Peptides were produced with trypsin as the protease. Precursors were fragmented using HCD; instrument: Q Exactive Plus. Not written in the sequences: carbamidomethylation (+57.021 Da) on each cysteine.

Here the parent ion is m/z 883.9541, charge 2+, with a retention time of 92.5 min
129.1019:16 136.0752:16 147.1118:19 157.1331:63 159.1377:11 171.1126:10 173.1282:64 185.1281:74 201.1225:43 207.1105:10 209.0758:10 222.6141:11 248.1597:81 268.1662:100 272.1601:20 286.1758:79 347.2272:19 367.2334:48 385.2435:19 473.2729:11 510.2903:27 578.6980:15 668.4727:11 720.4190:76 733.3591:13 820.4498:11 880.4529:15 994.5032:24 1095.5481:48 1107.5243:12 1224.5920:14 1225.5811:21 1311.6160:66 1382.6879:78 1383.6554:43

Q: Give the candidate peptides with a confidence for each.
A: AITVASQ[Deamidated]TNCPLYVTK
Confidence: confident, 99%

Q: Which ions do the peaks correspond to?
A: 268.1662 [b3-H2O]; 248.1597 [y2]; 286.1758 [b3]; 720.4190 [y6]; 185.1281 [b2]; 1311.6160 [y11]; 173.1282 [int TV-CO]; 157.1331 [a2]; 1095.5481 [y9]; 367.2334 [b4-H2O]; 201.1225 [int TV]; 510.2903 [y4]; 994.5032 [y8]; 272.1601 [int TVA]; 147.1118 [y1]; 385.2435 [b4]; 347.2272 [y3]; 136.0752 [Y immonium]; 129.1019 [y1-H2O]; 880.4529 [y7]; 1224.5920 [y10]; 473.2729 [int PLYV]; 171.1126 [int VA]

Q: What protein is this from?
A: Dihydropyrimidinase-related protein 3 (Dpysl3, Q62188), residues 239 to 254.

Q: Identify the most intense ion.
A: Ion: b3-H2O. m/z: 268.1662. Corresponds to the first 3 residues (AIT), charge 1+ after loss of water.

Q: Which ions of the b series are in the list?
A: b2, b3 and b4.